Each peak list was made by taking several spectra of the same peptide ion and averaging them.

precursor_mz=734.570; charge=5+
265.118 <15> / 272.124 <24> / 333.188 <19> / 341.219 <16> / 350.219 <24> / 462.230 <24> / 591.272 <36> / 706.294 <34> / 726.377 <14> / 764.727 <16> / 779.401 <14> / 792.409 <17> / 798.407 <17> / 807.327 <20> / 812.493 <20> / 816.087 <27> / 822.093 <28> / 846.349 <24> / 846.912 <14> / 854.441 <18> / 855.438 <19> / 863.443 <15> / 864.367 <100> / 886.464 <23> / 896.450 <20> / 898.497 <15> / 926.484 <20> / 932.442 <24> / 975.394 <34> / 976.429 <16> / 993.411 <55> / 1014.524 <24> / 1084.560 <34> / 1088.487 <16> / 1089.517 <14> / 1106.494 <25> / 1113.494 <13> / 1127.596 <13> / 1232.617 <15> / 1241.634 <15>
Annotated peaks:
- y3 +SAR, 333.188
- y4 +E, 462.230
- y5 +E, 591.272
- y6 +D, 706.294
- y8 +GT, 864.367
- y9 +E, 993.411
- y10 +L, 1106.494
- b3 +VLH, 350.219
- b15 2+, 854.441
- b19 3+, 726.377
- b20 3+ +D, 764.727
- b21 3+ +T, 798.407
- b22 2+ +A, 1232.617
- b22 3+, 822.093
- y8-H2O, 846.349
- y9-H2O, 975.394
- y10-H2O, 1088.487
Proposed peptides:
- VLHSAWLNSHYQTGLKN(deam)LLDTAVLEGTDEESAR 0.65
- VLHSAWLN(deam)SHYQTGLKNLLDTAVLEGTDEESAR 0.25
Localization is not certain.
From protein: Magnesium-transporting ATPase, P-type 1 (mgtA, P0ABB8)
Protein positions: 399-431
Protein's organism: Escherichia coli

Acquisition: The sample originates from Escherichia coli. Fragmented by HCD.